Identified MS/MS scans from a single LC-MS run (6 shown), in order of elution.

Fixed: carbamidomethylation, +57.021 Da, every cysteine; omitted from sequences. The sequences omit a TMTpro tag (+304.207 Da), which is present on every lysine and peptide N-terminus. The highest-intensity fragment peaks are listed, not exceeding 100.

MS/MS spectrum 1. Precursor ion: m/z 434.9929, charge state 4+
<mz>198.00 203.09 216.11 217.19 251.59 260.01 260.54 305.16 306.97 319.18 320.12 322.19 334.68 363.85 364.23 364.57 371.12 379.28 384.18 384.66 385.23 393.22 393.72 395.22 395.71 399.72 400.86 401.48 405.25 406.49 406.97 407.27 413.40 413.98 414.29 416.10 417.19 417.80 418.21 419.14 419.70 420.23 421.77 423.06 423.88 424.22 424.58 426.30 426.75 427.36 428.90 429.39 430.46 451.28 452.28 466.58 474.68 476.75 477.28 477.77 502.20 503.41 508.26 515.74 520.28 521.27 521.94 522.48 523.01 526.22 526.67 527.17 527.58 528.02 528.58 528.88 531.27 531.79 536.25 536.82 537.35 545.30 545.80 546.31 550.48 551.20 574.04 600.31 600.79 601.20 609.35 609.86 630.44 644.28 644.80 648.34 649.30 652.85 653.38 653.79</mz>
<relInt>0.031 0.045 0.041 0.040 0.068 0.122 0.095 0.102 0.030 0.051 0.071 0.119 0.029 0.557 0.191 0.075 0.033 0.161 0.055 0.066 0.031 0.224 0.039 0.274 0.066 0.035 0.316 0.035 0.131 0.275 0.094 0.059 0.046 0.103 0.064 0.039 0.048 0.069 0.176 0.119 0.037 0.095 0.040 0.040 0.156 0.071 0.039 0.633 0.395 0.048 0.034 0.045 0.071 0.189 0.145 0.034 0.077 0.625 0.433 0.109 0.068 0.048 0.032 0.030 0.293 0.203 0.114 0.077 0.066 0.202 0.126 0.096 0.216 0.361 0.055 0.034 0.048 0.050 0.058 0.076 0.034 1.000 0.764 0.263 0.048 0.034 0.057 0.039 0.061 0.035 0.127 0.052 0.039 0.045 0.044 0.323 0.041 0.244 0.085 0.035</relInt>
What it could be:
  QSQHYLRPFTR (0.99)
PTMs: only the fixed ones | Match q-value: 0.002 | Precursor neutral mass: 1735.942 Da
Assignments:
y6^2+ 395.22
y7^2+ +Y 476.75
y8^2+ +H 545.30
y8^3+ 363.85
y10^2+ +SQ 652.85
b3 +QSQ 648.34
b4^2+ +H 393.22
a1 or y3-18 405.25
y4 or b2 520.28
y9^2+ or b7^2+ 609.35
b3 isotope 649.30

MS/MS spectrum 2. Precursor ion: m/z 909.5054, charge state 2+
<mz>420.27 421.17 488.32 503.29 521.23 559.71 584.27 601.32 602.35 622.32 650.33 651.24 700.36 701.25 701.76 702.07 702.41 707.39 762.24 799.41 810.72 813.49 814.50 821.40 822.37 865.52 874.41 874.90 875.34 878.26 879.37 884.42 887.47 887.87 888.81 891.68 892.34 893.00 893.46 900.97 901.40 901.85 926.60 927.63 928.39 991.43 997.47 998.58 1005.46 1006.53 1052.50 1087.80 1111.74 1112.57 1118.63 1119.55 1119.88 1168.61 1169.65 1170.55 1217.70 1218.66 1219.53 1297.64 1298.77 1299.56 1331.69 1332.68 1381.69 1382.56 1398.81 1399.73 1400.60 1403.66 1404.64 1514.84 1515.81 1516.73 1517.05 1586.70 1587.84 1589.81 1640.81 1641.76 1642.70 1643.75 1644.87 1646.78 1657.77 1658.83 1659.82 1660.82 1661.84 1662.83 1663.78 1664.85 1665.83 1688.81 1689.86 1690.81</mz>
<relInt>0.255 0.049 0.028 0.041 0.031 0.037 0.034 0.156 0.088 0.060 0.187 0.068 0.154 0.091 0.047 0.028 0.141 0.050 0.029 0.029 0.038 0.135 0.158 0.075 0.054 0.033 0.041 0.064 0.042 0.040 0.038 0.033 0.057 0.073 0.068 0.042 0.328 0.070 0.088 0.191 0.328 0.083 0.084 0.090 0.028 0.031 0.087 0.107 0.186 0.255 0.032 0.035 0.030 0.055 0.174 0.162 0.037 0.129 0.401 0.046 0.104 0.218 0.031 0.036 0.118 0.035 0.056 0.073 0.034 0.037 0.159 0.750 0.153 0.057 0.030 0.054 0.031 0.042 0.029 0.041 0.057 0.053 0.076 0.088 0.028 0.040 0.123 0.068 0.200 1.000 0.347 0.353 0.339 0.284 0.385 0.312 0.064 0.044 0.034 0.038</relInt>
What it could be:
  DTEGNALLVNALQR (0.99)
PTMs: only the fixed ones | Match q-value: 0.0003 | Precursor neutral mass: 1816.996 Da
Assignments:
y5 601.32
y6 +V 700.36
y7 +L 813.49
y8 +L 926.60
y9 +A 997.47
y10 +N 1111.74
y11 +G 1168.61
y12 +E 1297.64
y13 +T 1398.81
b1 +D 420.27
b2 +T 521.23
b3 +E 650.33
b4 +G 707.39
b5 +N 821.40
b6 +A 892.34
b7 +L 1005.46
b8 +L 1118.63
b9 +V 1217.70
b10 +N 1331.69
b12 +AL 1515.81
b13 +Q 1643.75
y5-17 584.27
y13-17 1381.69
b2-18 503.29
b6-18 874.41
b6-17 875.34
a3 622.32
p-17^2+ 901.40
b1 isotope 421.17
b3 isotope 651.24
y6 isotope 701.25
y13-17 isotope 1382.56

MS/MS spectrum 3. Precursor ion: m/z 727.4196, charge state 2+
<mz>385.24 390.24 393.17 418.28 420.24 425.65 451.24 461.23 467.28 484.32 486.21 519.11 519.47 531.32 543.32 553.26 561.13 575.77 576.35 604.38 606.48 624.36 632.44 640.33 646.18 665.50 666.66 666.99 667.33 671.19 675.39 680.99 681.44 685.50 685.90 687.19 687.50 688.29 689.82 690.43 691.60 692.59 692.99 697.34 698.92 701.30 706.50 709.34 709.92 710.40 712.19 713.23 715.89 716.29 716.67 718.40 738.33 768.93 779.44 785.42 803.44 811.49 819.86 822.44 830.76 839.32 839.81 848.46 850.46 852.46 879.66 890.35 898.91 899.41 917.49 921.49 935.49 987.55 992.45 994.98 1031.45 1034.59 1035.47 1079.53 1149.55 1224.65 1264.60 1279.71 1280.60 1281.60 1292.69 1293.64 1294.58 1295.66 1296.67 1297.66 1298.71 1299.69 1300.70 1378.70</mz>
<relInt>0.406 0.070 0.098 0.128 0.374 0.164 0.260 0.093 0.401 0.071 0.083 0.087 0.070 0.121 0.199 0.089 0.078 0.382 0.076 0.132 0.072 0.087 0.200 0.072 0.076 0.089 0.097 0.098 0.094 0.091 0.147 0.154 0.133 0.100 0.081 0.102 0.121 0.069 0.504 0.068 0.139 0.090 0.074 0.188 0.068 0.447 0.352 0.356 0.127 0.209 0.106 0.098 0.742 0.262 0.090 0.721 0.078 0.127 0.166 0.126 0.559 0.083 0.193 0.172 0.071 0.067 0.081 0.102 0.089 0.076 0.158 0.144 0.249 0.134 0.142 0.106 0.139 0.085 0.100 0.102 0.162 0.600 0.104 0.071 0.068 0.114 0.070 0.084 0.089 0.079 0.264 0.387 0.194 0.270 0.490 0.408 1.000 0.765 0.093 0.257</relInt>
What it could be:
  DVLFAAASLSR (0.90)
PTMs: only the fixed ones | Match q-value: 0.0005 | Precursor neutral mass: 1452.825 Da
Assignments:
y7 675.39
y8 +F 822.44
y9 +L 935.49
y10 +V 1034.59
b1 +D 420.24
b2 +V 519.11
b3 +L 632.44
b4 +F 779.44
b5 +A 850.46
b6 +A 921.49
b7 +A 992.45
b8 +S 1079.53
b10 +LS 1279.71
y9-18 917.49
y6 or a3 604.38
p-18^2+ 718.40
y10 isotope 1035.47

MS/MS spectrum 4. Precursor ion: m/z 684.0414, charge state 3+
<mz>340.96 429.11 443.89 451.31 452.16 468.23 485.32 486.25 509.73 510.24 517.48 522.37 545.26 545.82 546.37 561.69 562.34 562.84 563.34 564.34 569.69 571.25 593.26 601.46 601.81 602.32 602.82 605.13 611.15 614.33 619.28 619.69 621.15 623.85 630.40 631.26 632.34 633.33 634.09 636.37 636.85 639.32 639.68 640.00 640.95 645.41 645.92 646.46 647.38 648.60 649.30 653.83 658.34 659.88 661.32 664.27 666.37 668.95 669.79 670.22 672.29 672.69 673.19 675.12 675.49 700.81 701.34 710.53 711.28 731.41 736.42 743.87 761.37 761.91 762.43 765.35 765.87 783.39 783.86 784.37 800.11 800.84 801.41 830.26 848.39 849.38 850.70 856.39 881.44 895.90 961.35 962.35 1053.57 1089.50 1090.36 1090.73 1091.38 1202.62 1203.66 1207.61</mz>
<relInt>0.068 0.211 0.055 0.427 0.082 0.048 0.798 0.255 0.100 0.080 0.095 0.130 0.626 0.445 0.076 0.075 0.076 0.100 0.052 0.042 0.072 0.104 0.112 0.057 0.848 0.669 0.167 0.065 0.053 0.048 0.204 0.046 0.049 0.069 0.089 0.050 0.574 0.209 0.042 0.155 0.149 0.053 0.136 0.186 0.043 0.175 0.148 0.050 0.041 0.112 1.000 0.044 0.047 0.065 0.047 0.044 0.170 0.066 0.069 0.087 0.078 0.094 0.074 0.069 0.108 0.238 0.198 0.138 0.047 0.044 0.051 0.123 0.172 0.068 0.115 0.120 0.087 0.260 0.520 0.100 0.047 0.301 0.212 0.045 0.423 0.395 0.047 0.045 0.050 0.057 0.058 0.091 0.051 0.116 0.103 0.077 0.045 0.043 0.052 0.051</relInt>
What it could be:
  LVLDGTDAISEFPVNR (0.90)
PTMs: only the fixed ones | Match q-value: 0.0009 | Precursor neutral mass: 2049.102 Da
Assignments:
y4 485.32
y5 +F 632.34
y6 +E 761.37
y7 +S 848.39
y8 +I 961.35
b2 +LV 517.48
b3 +L 630.40
b8 1089.50
b8^2+ 545.26
b9 +I 1202.62
b9^2+ 601.81
b10^2+ +S 645.41
b12^2+ +EF 783.86
b10-18^2+ 636.37
y4 isotope 486.25
y5 isotope 633.33

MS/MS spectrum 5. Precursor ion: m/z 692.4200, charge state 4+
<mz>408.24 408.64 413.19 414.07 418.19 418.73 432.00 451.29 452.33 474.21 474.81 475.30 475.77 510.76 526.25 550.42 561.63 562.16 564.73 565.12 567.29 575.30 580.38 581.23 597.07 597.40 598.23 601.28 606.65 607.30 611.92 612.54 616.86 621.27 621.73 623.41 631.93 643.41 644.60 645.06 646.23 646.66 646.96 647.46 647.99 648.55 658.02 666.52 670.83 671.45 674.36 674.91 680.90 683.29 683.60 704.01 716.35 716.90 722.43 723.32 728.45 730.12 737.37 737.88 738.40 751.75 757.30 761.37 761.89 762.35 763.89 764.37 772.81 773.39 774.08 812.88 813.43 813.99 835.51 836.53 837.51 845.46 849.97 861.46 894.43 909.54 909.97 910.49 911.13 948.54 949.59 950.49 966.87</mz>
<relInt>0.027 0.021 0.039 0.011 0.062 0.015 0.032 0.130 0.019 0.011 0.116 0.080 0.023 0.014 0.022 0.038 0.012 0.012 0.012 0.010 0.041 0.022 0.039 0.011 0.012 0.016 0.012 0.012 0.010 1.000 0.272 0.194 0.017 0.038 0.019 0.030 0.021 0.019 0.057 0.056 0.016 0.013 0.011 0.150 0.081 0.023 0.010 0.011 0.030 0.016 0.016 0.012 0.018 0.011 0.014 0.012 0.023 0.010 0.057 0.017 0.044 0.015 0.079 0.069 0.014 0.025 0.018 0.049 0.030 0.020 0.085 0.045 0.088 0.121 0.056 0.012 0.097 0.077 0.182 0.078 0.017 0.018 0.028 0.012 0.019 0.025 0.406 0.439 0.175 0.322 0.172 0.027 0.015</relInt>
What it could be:
  VFGGGIIPEADIAPLKEK (0.99)
PTMs: only the fixed ones | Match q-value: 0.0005 | Precursor neutral mass: 2765.651 Da
Assignments:
y1 +K 451.29
y5^2+ 611.92
y11^2+ 910.49
y11^3+ 607.30
b5 722.43
b6 +I 835.51
b7 +I 948.54
b7^2+ 474.81
b13^2+ 773.39
b13-18^2+ 763.89
b4-18 or y6^2+ 647.46
y1 isotope 452.33
b5 isotope 723.32
b6 isotope 836.53
b7 isotope 949.59

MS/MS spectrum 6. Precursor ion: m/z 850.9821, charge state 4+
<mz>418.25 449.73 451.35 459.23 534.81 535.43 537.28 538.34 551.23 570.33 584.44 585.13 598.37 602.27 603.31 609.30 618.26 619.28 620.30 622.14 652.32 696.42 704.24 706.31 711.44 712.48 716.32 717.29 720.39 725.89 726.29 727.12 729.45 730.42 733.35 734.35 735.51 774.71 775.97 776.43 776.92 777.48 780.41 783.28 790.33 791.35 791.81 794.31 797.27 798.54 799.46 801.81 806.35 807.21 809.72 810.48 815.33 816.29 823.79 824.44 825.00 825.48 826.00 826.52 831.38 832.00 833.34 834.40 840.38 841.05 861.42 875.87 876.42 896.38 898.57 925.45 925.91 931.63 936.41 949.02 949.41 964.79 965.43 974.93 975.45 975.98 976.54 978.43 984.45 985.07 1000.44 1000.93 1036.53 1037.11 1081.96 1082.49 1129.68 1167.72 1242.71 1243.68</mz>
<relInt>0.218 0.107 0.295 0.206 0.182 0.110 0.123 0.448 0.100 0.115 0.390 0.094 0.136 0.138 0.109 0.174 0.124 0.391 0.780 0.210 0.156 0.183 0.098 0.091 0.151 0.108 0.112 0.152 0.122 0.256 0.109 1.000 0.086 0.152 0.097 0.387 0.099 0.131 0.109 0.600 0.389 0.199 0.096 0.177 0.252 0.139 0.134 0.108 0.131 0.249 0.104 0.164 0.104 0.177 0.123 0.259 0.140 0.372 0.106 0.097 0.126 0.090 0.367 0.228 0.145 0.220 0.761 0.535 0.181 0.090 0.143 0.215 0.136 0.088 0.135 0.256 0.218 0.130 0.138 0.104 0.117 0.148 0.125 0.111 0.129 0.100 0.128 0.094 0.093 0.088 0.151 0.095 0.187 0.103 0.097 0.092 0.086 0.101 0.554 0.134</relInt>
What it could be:
  LPGGGLVLGVADVVVANDPITGQGSNSASK (0.99)
PTMs: only the fixed ones | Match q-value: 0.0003 | Precursor neutral mass: 3399.899 Da
Assignments:
y1 +K 451.35
y2 +S 538.34
y3 +A 609.30
y4 +S 696.42
y5 +N 810.48
y8 +QGS 1082.49
y16^2+ 925.45
b1 +L 418.25
b7 898.57
b10 +LGV 1167.72
b13^2+ +ADV 727.12
b15^2+ +VV 826.00

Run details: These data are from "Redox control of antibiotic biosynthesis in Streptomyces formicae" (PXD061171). Organism: Streptomyces formicae. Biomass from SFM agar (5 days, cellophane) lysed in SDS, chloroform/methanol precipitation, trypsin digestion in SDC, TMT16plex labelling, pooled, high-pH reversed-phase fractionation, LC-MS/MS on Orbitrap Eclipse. Experimental condition: material: whole-cell biomass; medium: SFM agar; time: 5 days growth. The digest was prepared with trypsin. Fragmentation by CID; spectra measured on Orbitrap Eclipse. Low-resolution MS/MS; allow 0.5 m/z on fragment masses.